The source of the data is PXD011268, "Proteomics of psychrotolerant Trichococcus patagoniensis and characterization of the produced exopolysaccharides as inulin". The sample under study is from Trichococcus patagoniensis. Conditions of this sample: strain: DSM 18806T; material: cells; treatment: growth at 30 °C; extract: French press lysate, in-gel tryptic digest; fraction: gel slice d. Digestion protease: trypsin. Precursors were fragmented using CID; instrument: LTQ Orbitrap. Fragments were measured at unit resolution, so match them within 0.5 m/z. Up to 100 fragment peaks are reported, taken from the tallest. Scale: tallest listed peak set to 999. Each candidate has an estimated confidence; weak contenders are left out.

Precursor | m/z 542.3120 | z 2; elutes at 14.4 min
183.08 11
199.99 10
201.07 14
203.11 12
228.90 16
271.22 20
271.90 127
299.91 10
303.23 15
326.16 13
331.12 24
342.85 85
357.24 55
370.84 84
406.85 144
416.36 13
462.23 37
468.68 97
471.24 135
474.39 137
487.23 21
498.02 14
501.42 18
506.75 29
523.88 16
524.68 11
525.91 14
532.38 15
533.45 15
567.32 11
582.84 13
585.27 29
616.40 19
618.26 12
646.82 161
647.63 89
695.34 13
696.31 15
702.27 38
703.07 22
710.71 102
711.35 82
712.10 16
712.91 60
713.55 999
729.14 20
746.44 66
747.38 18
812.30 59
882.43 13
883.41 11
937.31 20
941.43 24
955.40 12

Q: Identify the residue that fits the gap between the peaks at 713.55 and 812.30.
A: Delta = 98.75; match: valine (V) (residue mass 99.07).

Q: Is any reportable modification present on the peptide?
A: No modification to report.

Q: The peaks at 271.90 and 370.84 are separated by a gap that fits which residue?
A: Peak-to-peak difference 98.94; matches valine (V), residue mass 99.07.

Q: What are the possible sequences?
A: AAEVPEAIRK, 99%

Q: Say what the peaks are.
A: 271.90 -> b3, 357.24 -> y6^2, 370.84 -> b4, 406.85 -> y7^2, 462.23 -> y8-H2O^2, 471.24 -> y8^2, 487.23 -> y4, 506.75 -> y9^2, 713.55 -> y6, 812.30 -> y7, 937.31 -> b9, 941.43 -> y8

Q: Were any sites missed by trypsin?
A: 1 found, after R9.